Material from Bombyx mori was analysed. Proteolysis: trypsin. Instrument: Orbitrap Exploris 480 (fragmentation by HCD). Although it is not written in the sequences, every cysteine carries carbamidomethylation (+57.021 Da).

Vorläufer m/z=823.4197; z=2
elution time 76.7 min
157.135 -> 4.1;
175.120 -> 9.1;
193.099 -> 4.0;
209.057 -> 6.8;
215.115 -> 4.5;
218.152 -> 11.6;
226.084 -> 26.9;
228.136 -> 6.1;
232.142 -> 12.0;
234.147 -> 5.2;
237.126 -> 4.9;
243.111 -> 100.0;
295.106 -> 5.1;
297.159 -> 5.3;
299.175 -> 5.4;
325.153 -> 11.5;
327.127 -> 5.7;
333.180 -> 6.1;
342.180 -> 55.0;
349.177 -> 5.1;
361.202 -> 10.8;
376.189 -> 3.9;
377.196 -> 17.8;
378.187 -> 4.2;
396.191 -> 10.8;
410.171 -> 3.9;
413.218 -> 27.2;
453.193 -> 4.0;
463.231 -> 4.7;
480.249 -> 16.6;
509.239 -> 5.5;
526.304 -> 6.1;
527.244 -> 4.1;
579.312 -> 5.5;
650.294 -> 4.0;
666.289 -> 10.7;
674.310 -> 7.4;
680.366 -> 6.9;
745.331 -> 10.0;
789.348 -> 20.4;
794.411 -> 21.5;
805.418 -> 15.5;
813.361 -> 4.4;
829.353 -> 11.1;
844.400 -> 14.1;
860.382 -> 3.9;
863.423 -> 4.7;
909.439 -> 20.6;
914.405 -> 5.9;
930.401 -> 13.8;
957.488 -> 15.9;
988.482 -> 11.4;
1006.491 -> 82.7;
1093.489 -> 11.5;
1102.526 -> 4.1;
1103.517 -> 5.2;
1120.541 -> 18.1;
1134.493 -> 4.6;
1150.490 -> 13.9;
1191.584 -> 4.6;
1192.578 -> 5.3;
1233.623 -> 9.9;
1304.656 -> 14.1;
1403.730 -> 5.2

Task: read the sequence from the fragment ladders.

The precursor m/z of 823.4197 at charge 2+ translates to a neutral mass of 1644.825 Da.

y ladder, read from the C-terminal end, beginning with water plus a proton (19.018):
y2 218.152: +199.134 = a gap that could be A + K
y3 333.180: +115.028 = D
y4 480.249: +147.069 = F
y5 579.312: +99.063 = V
y6 680.366: +101.054 = T
y7 794.411: +114.045 = N
y8 909.439: +115.028 = maybe D
y9 1006.491: +97.052 = P
y10 1120.541: +114.050 = N
y11 1233.623: +113.082 = L/I
y12 1304.656: +71.033 = A
y13 1403.730: +99.074 = V
From the last y ion to the whole peptide (MH+): 242.10 = a gap that could be N + Q

Reading the b ions from the N-terminus, with a proton (1.007) as the start:
b2 243.111: +242.104 = a gap that could be N + Q
b3 342.180: +99.069 = V
b4 413.218: +71.038 = A
b5 526.304: +113.086 = L/I

The steps fix [242.104]VALNP[115.028]NTVFD[199.134], where a mass stands for residues that they leave open. L = Leu or Ile.

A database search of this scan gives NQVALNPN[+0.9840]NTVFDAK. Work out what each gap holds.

242.104 = NQ (calculated 242.102)
115.028 = N[+0.9840] (calculated 115.027)
199.134 = AK (calculated 199.132)
Calculated mass 1644.811 Da; observed 1644.825 Da.

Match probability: 95%
Fragment assignments: 243.111 [b2] | 1006.491 [y9] | 342.180 [b3] | 413.218 [b4] | 226.084 [b2-NH3] | 794.411 [y7] | 909.439 [y8] | 1120.541 [y10] | 480.249 [y4] | 1304.656 [y12] | 218.152 [y2] | 325.153 [b3-NH3] | 988.482 [y9-H2O] | 396.191 [b4-NH3] | 1233.623 [y11] | 680.366 [y6] | 228.136 [int. QV] | 333.180 [y3] | 526.304 [b5] | 579.312 [y5] | 299.175 [int. QVA] | 1103.517 [y10-NH3] | 1403.730 [y13] | 215.115 [a2] | 1102.526 [y10-H2O]